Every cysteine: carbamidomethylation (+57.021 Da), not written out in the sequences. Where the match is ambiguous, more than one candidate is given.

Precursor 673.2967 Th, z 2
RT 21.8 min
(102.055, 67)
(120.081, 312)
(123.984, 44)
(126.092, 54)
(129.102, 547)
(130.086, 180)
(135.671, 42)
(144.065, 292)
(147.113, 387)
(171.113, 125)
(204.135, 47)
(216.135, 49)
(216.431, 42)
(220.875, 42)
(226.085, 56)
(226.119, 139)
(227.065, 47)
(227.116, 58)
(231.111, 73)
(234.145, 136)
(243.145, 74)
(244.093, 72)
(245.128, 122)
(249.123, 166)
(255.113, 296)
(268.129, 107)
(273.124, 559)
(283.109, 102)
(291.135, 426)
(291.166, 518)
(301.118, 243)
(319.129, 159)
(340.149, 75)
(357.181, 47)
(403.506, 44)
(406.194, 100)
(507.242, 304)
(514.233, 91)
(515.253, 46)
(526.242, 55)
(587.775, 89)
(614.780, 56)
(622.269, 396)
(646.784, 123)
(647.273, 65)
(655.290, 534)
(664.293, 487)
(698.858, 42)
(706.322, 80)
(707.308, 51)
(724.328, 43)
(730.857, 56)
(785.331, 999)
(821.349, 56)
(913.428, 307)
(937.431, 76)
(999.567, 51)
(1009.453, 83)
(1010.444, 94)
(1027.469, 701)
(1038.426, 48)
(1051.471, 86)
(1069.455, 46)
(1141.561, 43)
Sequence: (+42.01)-EFNKYDTDGSK
Assignment confidence: almost certain, 99%
Could also be: n/a
Formula: C58H84N14O23
Mass error: -3.4 ppm
Cleavages seen: 10 of 10
Residues whose order the peaks leave open: none
Fragment annotation:
m/z 785.331: y(7)
m/z 1027.469: y(9)
m/z 129.102: y(1)-H2O
m/z 291.166: y(3)
m/z 664.293: precursor-H2O²⁺
m/z 291.135: a(2)
m/z 622.269: y(6)
m/z 147.113: y(1)
m/z 120.081: immonium F
m/z 913.428: y(8)
m/z 507.242: y(5)
m/z 144.065: a(1)
m/z 301.118: b(2)-H2O
m/z 130.086: y(1)-NH3
m/z 319.129: b(2)
m/z 234.145: y(2)
m/z 406.194: y(4)
m/z 1010.444: y(9)-NH3
m/z 514.233: y(9)²⁺
m/z 587.775: y(10)²⁺
m/z 1009.453: y(9)-H2O
m/z 706.322: b(5)-H2O
m/z 243.145: int. NK
m/z 102.055: immonium E
m/z 821.349: b(6)-H2O
m/z 707.308: b(5)-NH3
m/z 216.135: y(2)-H2O
m/z 724.328: b(5)

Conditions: The sample was obtained from Homo sapiens. The enzyme used for digestion was trypsin. Spectra were acquired by HCD fragmentation.